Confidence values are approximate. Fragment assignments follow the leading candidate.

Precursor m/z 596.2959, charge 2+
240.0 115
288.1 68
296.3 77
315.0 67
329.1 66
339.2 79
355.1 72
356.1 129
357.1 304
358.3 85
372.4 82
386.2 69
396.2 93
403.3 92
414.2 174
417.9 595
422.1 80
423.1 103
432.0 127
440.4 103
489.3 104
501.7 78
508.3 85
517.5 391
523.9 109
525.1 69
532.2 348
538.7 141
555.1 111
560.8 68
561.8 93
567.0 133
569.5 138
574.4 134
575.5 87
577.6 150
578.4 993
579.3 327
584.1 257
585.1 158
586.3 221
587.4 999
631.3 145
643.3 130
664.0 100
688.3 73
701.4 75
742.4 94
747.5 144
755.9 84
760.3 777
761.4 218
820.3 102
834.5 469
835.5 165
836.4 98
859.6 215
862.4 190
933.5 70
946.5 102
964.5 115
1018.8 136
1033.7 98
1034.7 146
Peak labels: [(403.3, "y_3 +EVR"), (532.2, "y_4 +E"), (631.3, "y_5 +V"), (760.3, "y_6 +E"), (859.6, "y_7 +V"), (946.5, "y_8 +S"), (517.5, "y_9(2+) +S"), (386.2, "y_3-NH3"), (742.4, "y_6-H2O"), (315.0, "b_4-H2O"), (414.2, "b_5-H2O"), (587.4, "precursor-H2O(2+)"), (761.4, "y_6 isotope")]
Sequences that fit:
#1 SASSVEVEEVR - confident, 99%
Mods: none | Theoretical neutral mass: 1190.5779 Da | Matched intensity: 32% | Bond coverage: 7 of 10 | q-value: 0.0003 | Source protein: Rieske domain-containing protein (KP509_16G079700, A0A8T2T092) | Order not fixed by the main ion series: S1-A2, E9-R11

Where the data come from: Species: Ceratopteris richardii. Sample conditions: run type: fraction series; material: frond extract; extract: native extract, size exclusion chromatography. The proteins had been digested by trypsin. Instrument = Orbitrap Fusion. Low-resolution MS/MS; allow 0.5 m/z on fragment masses.